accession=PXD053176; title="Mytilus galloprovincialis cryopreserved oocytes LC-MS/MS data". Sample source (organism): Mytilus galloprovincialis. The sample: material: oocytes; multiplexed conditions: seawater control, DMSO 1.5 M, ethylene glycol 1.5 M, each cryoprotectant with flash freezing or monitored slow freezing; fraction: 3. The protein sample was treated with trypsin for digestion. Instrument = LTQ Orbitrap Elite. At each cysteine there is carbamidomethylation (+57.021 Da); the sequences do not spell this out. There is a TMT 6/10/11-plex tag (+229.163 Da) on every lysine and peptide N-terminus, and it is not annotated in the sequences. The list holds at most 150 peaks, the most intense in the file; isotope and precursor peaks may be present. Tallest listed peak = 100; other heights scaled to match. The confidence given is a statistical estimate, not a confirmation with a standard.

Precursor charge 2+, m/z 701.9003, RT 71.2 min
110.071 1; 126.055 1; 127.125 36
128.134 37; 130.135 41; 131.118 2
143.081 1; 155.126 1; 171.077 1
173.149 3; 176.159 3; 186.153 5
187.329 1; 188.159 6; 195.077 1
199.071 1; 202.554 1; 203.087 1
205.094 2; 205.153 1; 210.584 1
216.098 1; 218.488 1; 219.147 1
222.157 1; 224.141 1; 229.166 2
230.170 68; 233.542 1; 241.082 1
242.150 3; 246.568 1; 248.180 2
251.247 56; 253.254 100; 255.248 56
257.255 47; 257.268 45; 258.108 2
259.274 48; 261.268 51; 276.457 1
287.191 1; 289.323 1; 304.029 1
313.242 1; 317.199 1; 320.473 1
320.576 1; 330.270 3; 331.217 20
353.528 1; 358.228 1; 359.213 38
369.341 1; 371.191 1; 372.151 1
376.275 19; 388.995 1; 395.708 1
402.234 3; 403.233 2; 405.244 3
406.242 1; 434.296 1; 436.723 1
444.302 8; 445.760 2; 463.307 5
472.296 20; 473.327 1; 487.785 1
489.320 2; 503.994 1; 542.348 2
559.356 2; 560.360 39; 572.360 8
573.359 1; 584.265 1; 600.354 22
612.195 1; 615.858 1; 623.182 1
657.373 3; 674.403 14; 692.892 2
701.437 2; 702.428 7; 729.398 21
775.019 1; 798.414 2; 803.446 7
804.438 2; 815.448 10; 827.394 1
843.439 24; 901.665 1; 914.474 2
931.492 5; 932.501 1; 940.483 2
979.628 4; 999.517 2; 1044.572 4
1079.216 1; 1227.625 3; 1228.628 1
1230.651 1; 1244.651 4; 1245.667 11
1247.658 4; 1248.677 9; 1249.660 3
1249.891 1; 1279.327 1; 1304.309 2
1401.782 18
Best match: ELQENPSK (confidence 0.99)
Modified residues: only the fixed ones | Chemical formula: C55[13C]8H105N13[15N]2O20 | Error: -0.6 ppm | Share of listed intensity explained: 44% | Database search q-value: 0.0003 | Protein match: Protein dpy-30 homolog (MGAL_10B044508, A0A8B6BZA3) | Location: 42-49 | Protein's organism: Mytilus galloprovincialis | Order taken from the database: none
What each peak is:
- tag reporter, 127.125
- tag reporter, 128.134
- tag reporter, 130.135
- whole tag, 230.170
- a(1), 331.217
- b(1), 359.213
- internal-LQE, 371.191
- internal-QEN, 372.151
- y(1), 376.275
- a(2), 444.302
- y(2), 463.307
- b(2), 472.296
- y(3)-H2O, 542.348
- y(3), 560.360
- a(3), 572.360
- a(3) isotope, 573.359
- b(3), 600.354
- y(4)-NH3, 657.373
- y(4), 674.403
- precursor-H2O^2+, 692.892
- b(4), 729.398
- y(5), 803.446
- a(5), 815.448
- b(5), 843.439
- y(6)-NH3, 914.474